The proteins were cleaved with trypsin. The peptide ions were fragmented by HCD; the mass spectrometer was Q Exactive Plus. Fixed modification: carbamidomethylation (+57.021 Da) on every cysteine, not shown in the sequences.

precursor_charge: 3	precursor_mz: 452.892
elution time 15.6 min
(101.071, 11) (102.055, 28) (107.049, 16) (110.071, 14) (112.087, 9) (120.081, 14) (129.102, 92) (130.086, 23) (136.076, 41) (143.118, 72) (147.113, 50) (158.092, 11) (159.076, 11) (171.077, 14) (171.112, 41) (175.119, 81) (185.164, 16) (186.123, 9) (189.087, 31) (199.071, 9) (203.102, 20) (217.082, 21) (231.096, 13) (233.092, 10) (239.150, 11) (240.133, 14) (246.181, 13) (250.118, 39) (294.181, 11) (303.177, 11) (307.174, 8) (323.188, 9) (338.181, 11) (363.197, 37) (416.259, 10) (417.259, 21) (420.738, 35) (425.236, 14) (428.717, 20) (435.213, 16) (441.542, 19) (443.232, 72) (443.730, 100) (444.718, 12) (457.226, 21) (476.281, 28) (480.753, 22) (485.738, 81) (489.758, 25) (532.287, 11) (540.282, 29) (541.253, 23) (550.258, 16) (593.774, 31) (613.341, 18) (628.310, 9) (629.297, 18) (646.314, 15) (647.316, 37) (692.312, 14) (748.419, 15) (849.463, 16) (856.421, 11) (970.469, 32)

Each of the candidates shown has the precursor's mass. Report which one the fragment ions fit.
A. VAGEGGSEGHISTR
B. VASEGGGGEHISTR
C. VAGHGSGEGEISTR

(B)
Per candidate, the matched b and y ions number 10 for A, 15 for B and 7 for C.

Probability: 90%
Peak annotations: 485.738 y10^2+ | 175.119 y1 | 143.118 a2 | 171.112 b2 | 363.197 y3 | 970.469 y10 | 593.774 y12^2+ | 102.055 imm(E) | 476.281 y4 | 541.253 b12^2+ | 457.226 y9^2+ | 428.717 y8^2+ | 613.341 y5 | 629.297 y13^2+ | 550.258 y11^2+ | 240.133 b3-H2O | 110.071 imm(H) | 158.092 y1-NH3 | 856.421 y8 | 338.181 HIS internal | 112.087 imm(R-NH3) | 307.174 y5^2+